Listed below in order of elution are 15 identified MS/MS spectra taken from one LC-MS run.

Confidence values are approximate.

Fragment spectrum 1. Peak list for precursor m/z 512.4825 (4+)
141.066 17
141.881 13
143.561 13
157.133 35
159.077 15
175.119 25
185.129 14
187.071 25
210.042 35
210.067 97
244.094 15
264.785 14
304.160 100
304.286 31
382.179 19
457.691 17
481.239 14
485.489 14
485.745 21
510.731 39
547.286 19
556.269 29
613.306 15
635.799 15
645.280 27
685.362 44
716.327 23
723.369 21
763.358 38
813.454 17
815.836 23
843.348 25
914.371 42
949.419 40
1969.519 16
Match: LAC(+57.02)RPAADGDAGESEKDER [highly likely, 90%]
Chemical formula: C80H131N27O34S
Matched intensity: 41%
From protein: Uncharacterized protein (TGGT1_276890, S7UZS6)
Residues: 500-518
Observed mass: 2045.901 Da
Fragment assignments: 304.160 = y2, 949.419 = y8, 510.731 = y9^2+, 763.358 = y6, 157.133 = a2, 645.280 = y18^3+, 175.119 = y1, 723.369 = b7-NH3, 382.179 = y6^2+, 547.286 = y4, 244.094 = int ADG, 185.129 = b2

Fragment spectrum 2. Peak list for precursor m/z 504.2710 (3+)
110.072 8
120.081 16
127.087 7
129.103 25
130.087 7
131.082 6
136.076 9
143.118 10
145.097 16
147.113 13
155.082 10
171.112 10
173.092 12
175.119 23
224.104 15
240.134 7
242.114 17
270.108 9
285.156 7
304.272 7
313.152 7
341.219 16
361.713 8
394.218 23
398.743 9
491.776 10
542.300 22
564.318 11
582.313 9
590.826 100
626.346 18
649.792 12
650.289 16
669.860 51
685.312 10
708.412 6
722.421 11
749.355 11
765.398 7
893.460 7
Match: ATSAPTGEAPRPSLR [almost certain, 99%]
Chemical formula: C63H107N21O22
Matched intensity: 52%
From protein: HECT-type E3 ubiquitin transferase (TGGT1_295710, S7UJ61)
Residues: 2022-2036
Observed mass: 1509.791 Da
Fragment assignments: 590.826 = y11^2+, 669.860 = y13^2+, 175.119 = y1, 542.300 = y10^2+, 626.346 = y12^2+, 242.114 = b3-H2O, 145.097 = a2, 173.092 = b2, 155.082 = b2-H2O, 491.776 = y9^2+, 398.743 = y7^2+, 582.313 = y11-NH3^2+, 313.152 = b4-H2O, 708.412 = y6-NH3

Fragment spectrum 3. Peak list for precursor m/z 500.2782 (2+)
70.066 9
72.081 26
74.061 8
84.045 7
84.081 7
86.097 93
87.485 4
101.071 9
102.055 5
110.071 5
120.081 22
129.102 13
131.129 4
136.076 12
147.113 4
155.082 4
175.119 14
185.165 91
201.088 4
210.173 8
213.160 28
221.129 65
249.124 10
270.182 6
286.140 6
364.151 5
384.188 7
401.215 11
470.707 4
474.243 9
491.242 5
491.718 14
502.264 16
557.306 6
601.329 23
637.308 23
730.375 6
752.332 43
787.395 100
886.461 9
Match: IVGEVTPER [almost certain, 99%]
Chemical formula: C43H74N12O15
Matched intensity: 62%
From protein: GMP synthase [glutamine-hydrolyzing] (TGGT1_230450, S7WIM0)
Residues: 455-463
Observed mass: 998.542 Da
Fragment assignments: 787.395 = y7, 86.097 = immonium L/I, 185.165 = a2, 213.160 = b2, 72.081 = immonium V, 601.329 = y5, 502.264 = y4, 175.119 = y1, 401.215 = y3, 70.066 = immonium P, 886.461 = y8, 74.061 = immonium T, 384.188 = y3-NH3, 84.045 = immonium E-H2O, 286.140 = int VGE, 730.375 = y6, 270.182 = b3, 102.055 = immonium E

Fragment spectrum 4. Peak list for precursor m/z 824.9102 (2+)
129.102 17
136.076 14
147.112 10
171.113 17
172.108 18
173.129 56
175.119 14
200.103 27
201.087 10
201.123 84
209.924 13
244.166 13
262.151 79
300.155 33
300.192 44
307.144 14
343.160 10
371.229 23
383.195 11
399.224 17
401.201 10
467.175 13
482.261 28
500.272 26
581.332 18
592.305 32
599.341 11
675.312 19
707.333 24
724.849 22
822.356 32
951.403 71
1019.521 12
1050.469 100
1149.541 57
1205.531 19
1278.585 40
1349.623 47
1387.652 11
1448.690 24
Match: TVVAEVVEDDSKDSR [almost certain, 99%]
Chemical formula: C67H113N19O29
Matched intensity: 82%
From protein: Transmembrane protein (TGGT1_258870A, S7UYU8)
Residues: 321-335
Observed mass: 1647.806 Da
Fragment assignments: 1050.469 = y9, 201.123 = b2, 262.151 = y2, 951.403 = y8, 1149.541 = y10, 173.129 = a2, 1349.623 = y12, 300.192 = b3, 1278.585 = y11, 300.155 = int VAE, 592.305 = y5, 822.356 = y7, 482.261 = b5-H2O, 500.272 = b5, 1448.690 = y13, 707.333 = y6, 371.229 = b4, 724.849 = y13^2+, 675.312 = y12^2+, 581.332 = b6-H2O, 399.224 = int VVAE, 171.113 = int VA, 175.119 = y1, 599.341 = b6, 1387.652 = b13, 201.087 = int AE

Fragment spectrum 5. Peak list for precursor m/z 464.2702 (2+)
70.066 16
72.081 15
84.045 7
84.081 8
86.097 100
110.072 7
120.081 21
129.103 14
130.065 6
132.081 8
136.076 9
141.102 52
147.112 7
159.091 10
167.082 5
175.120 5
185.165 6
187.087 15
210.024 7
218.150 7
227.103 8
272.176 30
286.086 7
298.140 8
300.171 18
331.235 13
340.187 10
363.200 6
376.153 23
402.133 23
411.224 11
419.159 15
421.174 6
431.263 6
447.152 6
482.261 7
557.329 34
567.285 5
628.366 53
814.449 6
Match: LWAPELAK [almost certain, 99%]
Chemical formula: C45H70N10O11
Matched intensity: 58%
From protein: non-specific serine/threonine protein kinase (TGGT1_262730, S7UXU9)
Residues: 578-585
Observed mass: 926.526 Da
Fragment assignments: 86.097 = immonium L/I, 628.366 = y6, 557.329 = y5, 272.176 = a2, 300.171 = b2, 70.066 = immonium P, 129.103 = y1-H2O, 331.235 = y3, 411.224 = int APEL, 340.187 = int PEL, 159.091 = immonium W, 227.103 = int PE, 298.140 = int APE, 84.081 = immonium K-NH3, 218.150 = y2, 84.045 = immonium E-H2O, 147.112 = y1, 814.449 = y7

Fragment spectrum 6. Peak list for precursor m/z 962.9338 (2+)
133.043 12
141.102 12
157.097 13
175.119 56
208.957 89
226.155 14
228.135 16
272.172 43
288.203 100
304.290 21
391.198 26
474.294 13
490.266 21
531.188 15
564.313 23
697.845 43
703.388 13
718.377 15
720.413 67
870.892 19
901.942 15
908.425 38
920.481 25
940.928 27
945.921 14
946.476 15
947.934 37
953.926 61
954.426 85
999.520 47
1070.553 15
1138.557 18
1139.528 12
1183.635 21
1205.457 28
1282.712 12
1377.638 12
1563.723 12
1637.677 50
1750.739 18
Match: SPC(+57.02)GEGTNTWDRFELR [highly likely, 90%]
Chemical formula: C81H121N25O28S
Matched intensity: 52%
From protein: Ribosomal protein RPS20 (TGGT1_223050, S7UL41)
Residues: 182-197
Observed mass: 1923.853 Da
Fragment assignments: 288.203 = y2, 954.426 = precursor-NH3^2+, 720.413 = y5, 953.926 = precursor-H2O^2+, 175.119 = y1, 1637.677 = b14, 697.845 = y11^2+, 1205.457 = b11, 564.313 = y4, 870.892 = y14^2+, 1750.739 = b15, 531.188 = b5, 703.388 = y5-NH3, 157.097 = a2, 1563.723 = y13-NH3, 133.043 = immonium C(cam)

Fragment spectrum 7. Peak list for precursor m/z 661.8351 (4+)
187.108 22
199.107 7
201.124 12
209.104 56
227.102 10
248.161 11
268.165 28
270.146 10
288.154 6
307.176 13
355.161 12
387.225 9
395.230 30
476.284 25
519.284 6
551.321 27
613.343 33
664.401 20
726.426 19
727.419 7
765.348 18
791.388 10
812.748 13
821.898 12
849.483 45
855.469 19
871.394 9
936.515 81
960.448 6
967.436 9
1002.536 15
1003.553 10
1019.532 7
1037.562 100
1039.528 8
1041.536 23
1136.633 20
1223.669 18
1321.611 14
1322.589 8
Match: HAPEQPGIRDSPEDLFELHSTLR [highly likely, 90%]
Chemical formula: C115H178N34O38
Matched intensity: 36%
From protein: Cyclic phosphodiesterase-like protein (TGGT1_249780, S7V0M9)
Residues: 171-193
Observed mass: 2643.311 Da
Fragment assignments: 209.104 = b2, 613.343 = y5, 268.165 = int PGI, 476.284 = y4, 1041.536 = y18^2+, 855.469 = y7, 726.426 = y6, 765.348 = b14^2+, 1002.536 = y8, 307.176 = y5^2+, 812.748 = y21^3+, 355.161 = int PEQ, 821.898 = b15^2+

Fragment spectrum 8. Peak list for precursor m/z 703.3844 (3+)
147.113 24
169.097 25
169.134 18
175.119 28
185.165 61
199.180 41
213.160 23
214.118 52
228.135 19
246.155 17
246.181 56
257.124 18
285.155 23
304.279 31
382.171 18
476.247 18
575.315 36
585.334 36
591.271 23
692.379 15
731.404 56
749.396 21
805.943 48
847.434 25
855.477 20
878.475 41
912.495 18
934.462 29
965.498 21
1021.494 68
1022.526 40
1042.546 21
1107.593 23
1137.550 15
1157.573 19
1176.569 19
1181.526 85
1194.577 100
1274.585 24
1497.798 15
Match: AAAANVINLLDHTDKVTDVK [almost certain, 99%]
Chemical formula: C91H154N26O31
Matched intensity: 28%
From protein: Pre-mRNA-processing factor 19 (TGGT1_320210, A0A125YIX6)
Residues: 468-487
Observed mass: 2107.131 Da
Fragment assignments: 246.181 = y2, 214.118 = b3, 805.943 = y14^2+, 147.113 = y1, 285.155 = b4, 1042.546 = y9, 749.396 = y13^2+, 855.477 = y15^2+, 1157.573 = y10, 257.124 = int AAN, 382.171 = b5-NH3, 912.495 = y16^2+, 1497.798 = y13, 692.379 = y12^2+

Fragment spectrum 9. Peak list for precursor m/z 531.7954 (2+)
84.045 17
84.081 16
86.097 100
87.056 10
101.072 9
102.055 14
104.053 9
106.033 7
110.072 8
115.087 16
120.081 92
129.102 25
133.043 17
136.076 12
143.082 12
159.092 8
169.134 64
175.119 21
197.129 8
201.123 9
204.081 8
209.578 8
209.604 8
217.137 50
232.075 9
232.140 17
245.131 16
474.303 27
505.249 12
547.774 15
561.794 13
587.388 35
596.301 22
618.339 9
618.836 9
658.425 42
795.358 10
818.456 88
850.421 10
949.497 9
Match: LMC(+57.02)ALSVLR [almost certain, 99%]
Chemical formula: C45H83N13O12S2
Matched intensity: 49%
From protein: Importin-beta N-terminal domain-containing protein (TGGT1_223540, S7UWB9)
Residues: 165-173
Observed mass: 1061.576 Da
Fragment assignments: 86.097 = immonium L/I, 818.456 = y7, 217.137 = a2, 658.425 = y6, 587.388 = y5, 474.303 = y4, 175.119 = y1, 133.043 = immonium C(cam), 245.131 = b2, 232.075 = int C(+57.02)A, 949.497 = y8, 104.053 = immonium M, 201.123 = int LS, 204.081 = int C(+57.02)A-CO

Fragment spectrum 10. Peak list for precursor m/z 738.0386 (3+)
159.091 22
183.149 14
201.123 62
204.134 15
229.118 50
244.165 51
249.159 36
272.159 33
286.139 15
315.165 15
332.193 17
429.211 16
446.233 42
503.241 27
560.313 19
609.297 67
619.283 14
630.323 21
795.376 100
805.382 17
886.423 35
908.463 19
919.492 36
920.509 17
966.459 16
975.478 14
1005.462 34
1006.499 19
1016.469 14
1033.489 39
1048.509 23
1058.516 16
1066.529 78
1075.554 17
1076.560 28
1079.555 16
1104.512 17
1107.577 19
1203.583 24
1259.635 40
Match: VESVDKGGNFIGTLWYNQGK [almost certain, 99%]
Chemical formula: C100H150N26O31
Matched intensity: 55%
From protein: Nuclease and tudor domain-containing protein (TGGT1_238050, S7URW3)
Residues: 695-714
Observed mass: 2211.094 Da
Fragment assignments: 795.376 = y6, 1066.529 = y9, 609.297 = y5, 201.123 = a2, 229.118 = b2, 446.233 = y4, 1033.489 = b10, 886.423 = b9, 272.159 = int IGT, 1048.509 = y9-H2O, 159.091 = immonium W, 908.463 = y7, 332.193 = y3, 429.211 = y4-NH3, 315.165 = y3-NH3, 204.134 = y2, 1016.469 = b10-NH3

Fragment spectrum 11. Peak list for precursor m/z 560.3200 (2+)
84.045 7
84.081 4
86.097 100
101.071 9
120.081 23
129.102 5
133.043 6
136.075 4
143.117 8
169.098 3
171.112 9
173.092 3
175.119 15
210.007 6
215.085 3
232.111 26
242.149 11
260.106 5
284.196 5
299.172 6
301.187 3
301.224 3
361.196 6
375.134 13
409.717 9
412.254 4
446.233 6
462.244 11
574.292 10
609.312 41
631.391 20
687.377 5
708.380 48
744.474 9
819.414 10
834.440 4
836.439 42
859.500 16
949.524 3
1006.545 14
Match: LGIQVFTWR [almost certain, 99%]
Chemical formula: C54H82N14O12
Matched intensity: 71%
From protein: Putative long-chain fatty acid CoA ligase (TGGT1_243800, S7VU20)
Residues: 281-289
Observed mass: 1118.625 Da
Fragment assignments: 86.097 = immonium L/I, 708.380 = y5, 836.439 = y6, 609.312 = y4, 120.081 = immonium F, 175.119 = y1, 1006.545 = y8, 242.149 = int IQ, 462.244 = y3, 819.414 = y6-NH3, 101.071 = immonium Q, 409.717 = y6-H2O^2+, 171.112 = b2, 143.117 = a2, 84.045 = immonium Q-NH3, 361.196 = y2, 299.172 = int GIQ, 284.196 = b3, 412.254 = b4, 949.524 = y7

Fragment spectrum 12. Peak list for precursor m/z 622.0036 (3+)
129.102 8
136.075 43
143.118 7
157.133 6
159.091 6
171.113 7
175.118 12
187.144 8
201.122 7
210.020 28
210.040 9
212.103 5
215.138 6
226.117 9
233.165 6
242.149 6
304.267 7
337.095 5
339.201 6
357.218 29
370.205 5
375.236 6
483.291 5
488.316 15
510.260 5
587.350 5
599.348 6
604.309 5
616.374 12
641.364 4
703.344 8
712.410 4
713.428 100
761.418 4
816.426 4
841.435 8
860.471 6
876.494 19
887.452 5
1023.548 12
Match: VAQALSAAEFYPQILSR [almost certain, 99%]
Chemical formula: C85H134N22O25
Matched intensity: 70%
From protein: aspartyl aminopeptidase (TGGT1_297970, S7UJV5)
Residues: 356-372
Observed mass: 1862.989 Da
Fragment assignments: 713.428 = y6, 136.075 = immonium Y, 357.218 = y6^2+, 876.494 = y7, 488.316 = y4, 175.118 = y1, 616.374 = y5, 1023.548 = y8, 226.117 = int PQ, 841.435 = b9, 143.118 = a2, 171.113 = b2, 201.122 = int LS, 375.236 = y3, 599.348 = y5-NH3, 339.201 = int PQI, 242.149 = int QI, 370.205 = b4, 483.291 = b5, 712.410 = b8, 641.364 = b7

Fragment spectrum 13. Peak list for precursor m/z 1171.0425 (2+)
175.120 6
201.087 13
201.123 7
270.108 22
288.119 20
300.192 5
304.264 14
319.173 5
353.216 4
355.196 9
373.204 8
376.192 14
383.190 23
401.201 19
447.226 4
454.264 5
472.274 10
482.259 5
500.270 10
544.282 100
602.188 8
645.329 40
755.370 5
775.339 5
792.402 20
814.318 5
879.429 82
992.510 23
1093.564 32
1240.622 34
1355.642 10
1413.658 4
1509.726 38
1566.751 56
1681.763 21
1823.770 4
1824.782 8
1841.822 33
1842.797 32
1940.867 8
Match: AESLVC(+57.02)DGPGDFTISFTPAGGSR [almost certain, 99%]
Chemical formula: C100H153N27O36S
Matched intensity: 89%
From protein: isocitrate dehydrogenase (NADP(+)) (TGGT1_313140, S7W894)
Residues: 313-335
Observed mass: 2340.070 Da
Fragment assignments: 544.282 = y6, 879.429 = y9, 1566.751 = y16, 645.329 = y7, 1509.726 = y15, 1240.622 = y12, 1841.822 = y18, 1093.564 = y11, 383.190 = b4-H2O, 992.510 = y10, 270.108 = b3-H2O, 1681.763 = y17, 288.119 = b3, 792.402 = y8, 401.201 = b4, 376.192 = y4, 201.087 = b2, 1355.642 = y13, 472.274 = a5, 500.270 = b5, 1940.867 = y19, 1824.782 = y18-NH3, 373.204 = a4, 201.123 = int SL, 175.120 = y1, 482.259 = b5-H2O, 300.192 = int SLV, 755.370 = y15^2+, 775.339 = b7, 319.173 = y3, 1823.770 = y18-H2O, 447.226 = y5

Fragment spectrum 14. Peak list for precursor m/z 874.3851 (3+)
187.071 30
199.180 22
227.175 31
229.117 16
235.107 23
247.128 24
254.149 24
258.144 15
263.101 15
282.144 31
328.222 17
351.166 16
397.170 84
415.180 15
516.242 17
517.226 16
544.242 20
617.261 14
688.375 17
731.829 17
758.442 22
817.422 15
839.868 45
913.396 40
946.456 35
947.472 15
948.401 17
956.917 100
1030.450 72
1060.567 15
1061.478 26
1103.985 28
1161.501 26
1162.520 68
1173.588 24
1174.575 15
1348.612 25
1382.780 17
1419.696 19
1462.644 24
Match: EGLDFFSFSENWTDEEREQQK [almost certain, 99%]
Chemical formula: C115H161N29O42
Matched intensity: 72%
From protein: peptidylprolyl isomerase (TGGT1_283850, S7UMS7)
Residues: 193-213
Observed mass: 2620.133 Da
Fragment assignments: 956.917 = y15^2+, 397.170 = b4-H2O, 1030.450 = b9, 1162.520 = y9, 839.868 = y13^2+, 913.396 = y14^2+, 946.456 = y7, 282.144 = b3-H2O, 187.071 = b2, 1103.985 = y17^2+, 1061.478 = y8, 1161.501 = y18^2+, 1348.612 = y10, 1462.644 = y11, 235.107 = int FS, 544.242 = b5-H2O, 731.829 = y11^2+, 688.375 = y5, 948.401 = y15-NH3^2+, 229.117 = int LD, 258.144 = y2-NH3, 817.422 = y6, 415.180 = b4, 263.101 = int DF

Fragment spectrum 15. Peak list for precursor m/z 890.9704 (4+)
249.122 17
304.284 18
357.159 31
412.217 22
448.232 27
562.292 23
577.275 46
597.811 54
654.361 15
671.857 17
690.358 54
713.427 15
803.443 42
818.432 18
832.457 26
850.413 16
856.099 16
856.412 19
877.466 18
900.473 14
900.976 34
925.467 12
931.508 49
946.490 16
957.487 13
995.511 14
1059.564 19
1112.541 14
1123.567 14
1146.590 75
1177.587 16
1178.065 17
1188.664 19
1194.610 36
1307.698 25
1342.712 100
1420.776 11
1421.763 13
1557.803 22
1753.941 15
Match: TFIKDNIYQALIQVC(+57.02)PVSQPVSQQLLEC(+57.02)IR [almost certain, 99%]
Chemical formula: C158H258N42O47S2
Matched intensity: 78%
From protein: Importin-beta N-terminal domain-containing protein (TGGT1_223540, S7UWB9)
Residues: 105-134
Observed mass: 3559.852 Da
Fragment assignments: 1342.712 = y11, 1146.590 = y9, 690.358 = y5, 597.811 = b10^2+, 931.508 = y7, 577.275 = y4, 803.443 = y6, 1194.610 = b10, 357.159 = int VC(+57.02)P, 448.232 = y3, 832.457 = b7, 1307.698 = b11, 562.292 = b9^2+, 1557.803 = y13, 412.217 = int PVSQ, 1059.564 = y8, 877.466 = y15^2+, 249.122 = b2, 671.857 = y11^2+, 1177.587 = b10-NH3, 654.361 = b11^2+, 1753.941 = y15, 995.511 = b8, 1123.567 = b9, 1421.763 = y24^2+, 957.487 = y16^2+, 1420.776 = b12

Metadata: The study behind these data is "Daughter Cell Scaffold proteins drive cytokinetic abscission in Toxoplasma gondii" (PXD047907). Sample: Toxoplasma gondii GT1. The study characterises Daughter Cell Scaffold proteins (DCS1, DCS2, PP2A-B2/DCS3) needed for cytokinetic abscission in Toxoplasma gondii tachyzoites. HA-tagged auxin-degradable strains and the parental Tir1 strain were used in anti-HA co-immunoprecipitations, with input and bound fractions analysed by mass spectrometry to find interacting partners. Conditions of this sample: material: tachyzoites. Protease: trypsin. The instrument used was Q Exactive.